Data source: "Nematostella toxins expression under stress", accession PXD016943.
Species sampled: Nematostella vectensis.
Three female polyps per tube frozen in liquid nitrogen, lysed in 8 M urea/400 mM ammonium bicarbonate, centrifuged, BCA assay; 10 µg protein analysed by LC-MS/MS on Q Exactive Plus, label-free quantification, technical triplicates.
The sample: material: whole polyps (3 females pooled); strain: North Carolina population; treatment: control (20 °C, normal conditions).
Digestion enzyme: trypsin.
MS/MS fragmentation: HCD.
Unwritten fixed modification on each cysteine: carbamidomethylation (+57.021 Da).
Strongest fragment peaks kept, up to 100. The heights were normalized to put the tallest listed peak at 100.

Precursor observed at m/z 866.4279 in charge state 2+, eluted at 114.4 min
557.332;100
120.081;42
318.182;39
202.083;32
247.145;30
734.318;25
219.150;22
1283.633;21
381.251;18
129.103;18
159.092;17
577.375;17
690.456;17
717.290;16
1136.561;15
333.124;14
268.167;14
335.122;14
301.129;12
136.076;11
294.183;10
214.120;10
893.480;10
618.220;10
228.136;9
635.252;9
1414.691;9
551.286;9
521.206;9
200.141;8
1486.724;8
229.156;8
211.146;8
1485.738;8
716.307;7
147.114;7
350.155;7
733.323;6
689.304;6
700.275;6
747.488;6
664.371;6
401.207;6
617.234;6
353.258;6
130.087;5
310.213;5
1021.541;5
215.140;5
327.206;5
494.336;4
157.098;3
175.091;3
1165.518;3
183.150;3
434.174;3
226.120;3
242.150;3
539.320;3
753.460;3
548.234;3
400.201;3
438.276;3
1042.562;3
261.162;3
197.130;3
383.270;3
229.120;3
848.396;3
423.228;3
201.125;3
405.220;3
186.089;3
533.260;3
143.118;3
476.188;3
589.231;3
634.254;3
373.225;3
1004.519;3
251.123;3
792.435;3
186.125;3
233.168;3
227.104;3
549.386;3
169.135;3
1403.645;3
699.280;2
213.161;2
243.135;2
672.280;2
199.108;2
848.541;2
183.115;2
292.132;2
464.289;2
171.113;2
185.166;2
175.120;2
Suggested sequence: VFAMFDQTQIQEFK, probability 99%
Modified residues: none; Mass error: +4.3 ppm; Explained intensity: 31%
Labelled peaks: 120.081 = immonium F | 129.103 = y1-H2O | 130.087 = y1-NH3 | 147.114 = y1 | 219.150 = a2 | 247.145 = b2 | 294.183 = y2 | 318.182 = b3 | 350.155 = FAM internal | 405.220 = y3-H2O | 423.228 = y3 | 551.286 = y4 | 664.371 = y5 | 792.435 = y6 | 893.480 = y7 | 1004.519 = y8-NH3 | 1021.541 = y8 | 1136.561 = y9 | 1283.633 = y10 | 1414.691 = y11